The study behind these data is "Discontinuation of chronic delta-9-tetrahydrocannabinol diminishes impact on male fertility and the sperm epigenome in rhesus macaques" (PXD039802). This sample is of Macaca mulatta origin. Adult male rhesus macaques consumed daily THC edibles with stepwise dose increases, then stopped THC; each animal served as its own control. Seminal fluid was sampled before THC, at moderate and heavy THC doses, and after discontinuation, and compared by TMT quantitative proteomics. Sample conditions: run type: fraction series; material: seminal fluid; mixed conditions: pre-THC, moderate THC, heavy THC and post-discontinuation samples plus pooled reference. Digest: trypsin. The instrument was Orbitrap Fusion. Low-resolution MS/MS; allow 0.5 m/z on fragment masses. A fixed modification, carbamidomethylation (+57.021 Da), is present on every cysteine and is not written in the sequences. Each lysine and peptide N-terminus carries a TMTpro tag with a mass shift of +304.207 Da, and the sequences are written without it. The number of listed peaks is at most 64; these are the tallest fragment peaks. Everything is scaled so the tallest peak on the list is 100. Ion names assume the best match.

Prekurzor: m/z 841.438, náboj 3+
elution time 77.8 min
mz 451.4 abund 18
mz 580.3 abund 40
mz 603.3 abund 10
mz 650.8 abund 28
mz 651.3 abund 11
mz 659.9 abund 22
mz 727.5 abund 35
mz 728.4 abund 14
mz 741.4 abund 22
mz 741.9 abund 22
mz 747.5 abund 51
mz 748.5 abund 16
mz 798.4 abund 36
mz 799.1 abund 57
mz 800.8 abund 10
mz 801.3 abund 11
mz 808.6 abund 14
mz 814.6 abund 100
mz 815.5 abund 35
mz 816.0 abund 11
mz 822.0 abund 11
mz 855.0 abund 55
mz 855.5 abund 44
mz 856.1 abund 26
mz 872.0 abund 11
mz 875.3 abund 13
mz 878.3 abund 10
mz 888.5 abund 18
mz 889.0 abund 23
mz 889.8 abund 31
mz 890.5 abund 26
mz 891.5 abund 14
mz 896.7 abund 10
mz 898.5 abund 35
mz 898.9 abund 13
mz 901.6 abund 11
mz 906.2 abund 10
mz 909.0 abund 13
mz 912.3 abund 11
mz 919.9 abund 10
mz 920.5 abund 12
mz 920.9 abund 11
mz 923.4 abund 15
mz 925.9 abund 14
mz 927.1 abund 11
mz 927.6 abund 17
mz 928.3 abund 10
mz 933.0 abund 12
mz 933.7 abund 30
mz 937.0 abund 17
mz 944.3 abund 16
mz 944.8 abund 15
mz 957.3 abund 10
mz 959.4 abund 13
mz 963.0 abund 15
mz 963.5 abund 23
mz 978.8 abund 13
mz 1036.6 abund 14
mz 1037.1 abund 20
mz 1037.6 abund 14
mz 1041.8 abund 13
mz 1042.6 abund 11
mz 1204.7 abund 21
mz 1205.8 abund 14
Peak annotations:
- y1, 451.4
- y2, 580.3
- y3, 727.5
- y4, 814.6
- y5, 927.6
- y6, 1041.8
- y7, 1204.7
- y12²⁺, 888.5
- b4, 747.5
- b8²⁺, 603.3
- b10²⁺, 741.4
- b11²⁺, 798.4
- b12²⁺, 855.0
- b13²⁺, 898.5
- b15²⁺, 1036.6
- y3 isotope, 728.4
- b4 isotope, 748.5
- y4 isotope, 815.5
- y6 isotope, 1042.6
- y7 isotope, 1205.8
First choice: YHAAPCNSIYNISFEK, near certain
Chemical formula: C102[13C]14H174N24[15N]4O32S; Calculated monoisotopic mass: 2521.2921 Da; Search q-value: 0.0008; From protein: Zona pellucida binding protein (ZPBP, A0A5F7Z7R6); Measured neutral mass: 2521.292 Da; Order taken from the database: Y1-A4, P5-S8